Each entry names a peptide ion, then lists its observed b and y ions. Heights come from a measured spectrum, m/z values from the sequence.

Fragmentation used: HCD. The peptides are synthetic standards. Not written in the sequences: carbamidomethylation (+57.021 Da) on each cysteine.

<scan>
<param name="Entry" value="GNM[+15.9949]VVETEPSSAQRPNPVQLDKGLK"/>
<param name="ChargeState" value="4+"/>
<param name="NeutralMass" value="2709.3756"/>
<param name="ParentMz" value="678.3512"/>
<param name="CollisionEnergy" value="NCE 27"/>
<m_z>147.113 172.072 319.107 418.175 445.313 517.244 612.343 646.286 673.424 732.054 746.933 747.334 765.076 782.452 801.483 825.968 847.111 869.484 918.010 982.532 1033.055 1097.577</m_z>
<h>13 7 28 11 7 12 71 4 4 14 4 5 8 7 13 12 4 10 100 5 14 7</h>
<assignment>"y1" "b2" "b3" "b4" "y4" "b5" "y17^3" "b6" "y6" "y20^3" "y13^2" "b7" "y21^3" "y14^2" "y7" "y15^2" "y23^3" "y16^2" "y17^2" "y18^2" "y19^2" "y20^2"</assignment>
</scan>

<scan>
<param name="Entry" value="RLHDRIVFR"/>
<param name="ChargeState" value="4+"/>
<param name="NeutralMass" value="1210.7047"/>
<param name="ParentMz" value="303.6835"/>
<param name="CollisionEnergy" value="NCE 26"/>
<m_z>175.119 204.129 226.798 261.643 264.493 270.192 297.515 314.847 322.187 339.693 345.724 352.542 396.235 403.238 407.251 421.256 445.770 471.767 522.278 528.309 534.340</m_z>
<h>12 10 7 3 3 28 2 28 30 15 27 3 5 100 2 14 4 23 2 3 9</h>
<assignment>"y1" "b3^2" "b5^3" "b4^2" "b6^3" "b2" "b7^3" "y7^3" "y2" "b5^2" "y5^2" "y8^3" "b6^2" "y6^2" "b3" "y3" "b7^2" "y7^2" "b4" "y8^2" "y4"</assignment>
</scan>

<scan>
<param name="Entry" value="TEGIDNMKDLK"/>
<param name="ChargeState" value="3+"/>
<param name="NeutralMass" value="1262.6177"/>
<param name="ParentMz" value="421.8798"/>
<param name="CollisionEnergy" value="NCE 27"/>
<m_z>147.113 231.098 260.197 288.119 374.705 375.224 401.203 432.218 488.760 503.319 517.271 581.792 634.359 748.402 863.429</m_z>
<h>35 40 100 6 6 9 2 21 8 9 70 12 9 13 43</h>
<assignment>"y1" "b2" "y2" "b3" "y6^2" "y3" "b4" "y7^2" "y8^2" "y4" "y9^2" "y10^2" "y5" "y6" "y7"</assignment>
</scan>

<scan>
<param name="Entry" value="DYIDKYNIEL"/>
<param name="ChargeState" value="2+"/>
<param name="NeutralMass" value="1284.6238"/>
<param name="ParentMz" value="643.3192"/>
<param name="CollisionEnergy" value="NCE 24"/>
<m_z>132.102 261.145 279.098 374.229 392.182 456.709 488.271 504.274 507.209 513.251 577.772 585.806 635.304 651.335 779.430 798.367 894.457 912.410 1007.541 1025.494 1154.536</m_z>
<h>39 36 99 6 23 17 2 7 8 21 23 1 11 3 8 10 62 79 66 100 32</h>
<assignment>"y1" "y2" "b2" "y3" "b3" "b7^2" "y4" "y8^2" "b4" "b8^2" "b9^2" "y9^2" "b5" "y5" "y6" "b6" "y7" "b7" "y8" "b8" "b9"</assignment>
</scan>

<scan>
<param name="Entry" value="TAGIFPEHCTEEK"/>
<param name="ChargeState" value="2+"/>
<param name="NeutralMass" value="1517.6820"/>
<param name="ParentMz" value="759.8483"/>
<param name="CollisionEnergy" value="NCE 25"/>
<m_z>147.113 173.092 230.114 276.155 343.198 490.266 515.219 588.753 645.295 666.276 673.806 709.324 853.420 932.378 1029.431 1176.499 1243.541 1346.604 1372.584</m_z>
<h>10 9 24 9 25 17 16 38 7 3 42 8 3 6 100 54 8 8 6</h>
<assignment>"y1" "b2" "b3" "y2" "b4" "b5" "y8^2" "y9^2" "y10^2" "y5" "y11^2" "y12^2" "b8" "y7" "y8" "y9" "b11" "y11" "b12"</assignment>
</scan>

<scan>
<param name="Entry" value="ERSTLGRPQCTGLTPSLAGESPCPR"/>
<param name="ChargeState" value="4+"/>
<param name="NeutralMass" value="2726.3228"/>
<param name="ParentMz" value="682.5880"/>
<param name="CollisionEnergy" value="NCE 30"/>
<m_z>175.119 265.131 272.172 286.151 308.647 400.722 432.202 437.198 448.554 486.249 493.740 519.932 529.255 552.283 581.293 585.782 616.287 618.988 636.306 642.667 643.817 661.674 672.328 728.870 745.330 771.883 779.394 802.351 827.920 871.436 873.388 927.978 963.497 986.472 992.007 1056.529 1073.504 1100.045 1170.557</m_z>
<h>2 12 8 1 5 1 4 2 1 1 1 15 46 2 2 9 39 1 1 1 2 2 11 33 15 2 100 75 1 56 36 21 8 4 5 3 3 1 2</h>
<assignment>"y1" "y4^2" "y2" "b2" "y5^2" "b7^2" "y3" "y8^2" "b12^3" "b13^3" "y9^2" "b14^3" "y4" "b15^3" "b16^3" "y11^2" "y5" "b17^3" "y12^2" "b18^3" "b11^2" "b19^3" "b12^2" "b13^2" "y6" "y15^2" "b14^2" "y7" "b15^2" "b16^2" "y8" "b17^2" "b18^2" "y9" "b19^2" "b20^2" "y10" "b21^2" "y11"</assignment>
</scan>

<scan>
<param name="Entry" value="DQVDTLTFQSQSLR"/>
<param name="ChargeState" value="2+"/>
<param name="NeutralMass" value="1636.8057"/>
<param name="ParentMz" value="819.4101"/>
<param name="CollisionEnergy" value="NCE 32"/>
<m_z>175.119 244.093 288.203 343.161 375.235 433.230 458.188 503.294 559.236 590.326 672.320 718.384 773.368 865.453 920.436 966.500 1079.584 1180.632 1295.659 1394.727</m_z>
<h>9 100 4 14 9 1 5 5 7 18 2 19 1 30 1 52 18 16 20 4</h>
<assignment>"y1" "b2" "y2" "b3" "y3" "y7^2" "b4" "y4" "b5" "y5" "b6" "y6" "b7" "y7" "b8" "y8" "y9" "y10" "y11" "y12"</assignment>
</scan>